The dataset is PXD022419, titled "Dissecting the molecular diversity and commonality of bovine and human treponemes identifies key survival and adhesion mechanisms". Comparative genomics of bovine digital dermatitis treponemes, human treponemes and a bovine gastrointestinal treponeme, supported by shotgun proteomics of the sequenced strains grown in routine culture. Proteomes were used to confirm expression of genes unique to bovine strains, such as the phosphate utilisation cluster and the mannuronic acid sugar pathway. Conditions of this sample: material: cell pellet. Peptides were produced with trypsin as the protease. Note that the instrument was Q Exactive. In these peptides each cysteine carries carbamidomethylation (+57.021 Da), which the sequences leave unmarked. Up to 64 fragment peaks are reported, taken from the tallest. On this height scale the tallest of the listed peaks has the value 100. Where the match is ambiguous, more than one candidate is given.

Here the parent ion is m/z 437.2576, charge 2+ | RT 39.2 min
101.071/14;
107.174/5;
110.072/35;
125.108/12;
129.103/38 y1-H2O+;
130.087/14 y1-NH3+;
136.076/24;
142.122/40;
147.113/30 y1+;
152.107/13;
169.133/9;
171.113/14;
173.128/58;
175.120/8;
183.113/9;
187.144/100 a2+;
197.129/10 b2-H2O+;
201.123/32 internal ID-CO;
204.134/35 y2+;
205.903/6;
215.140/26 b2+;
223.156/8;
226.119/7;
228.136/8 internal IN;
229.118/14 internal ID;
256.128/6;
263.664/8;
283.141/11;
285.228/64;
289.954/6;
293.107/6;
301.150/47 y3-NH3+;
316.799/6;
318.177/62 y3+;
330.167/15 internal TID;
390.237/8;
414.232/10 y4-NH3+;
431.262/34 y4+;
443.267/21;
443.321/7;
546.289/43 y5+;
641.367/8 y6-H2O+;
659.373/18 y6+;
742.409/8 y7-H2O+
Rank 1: LTIDINGK, probability 0.99
Molecular formula: C38H68N10O13 | Calculated monoisotopic mass: 872.4967 Da | Precursor error: +4.5 ppm | Bond coverage: 6 of 7 | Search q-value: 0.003 | Residues whose order the peaks leave open: L1-T2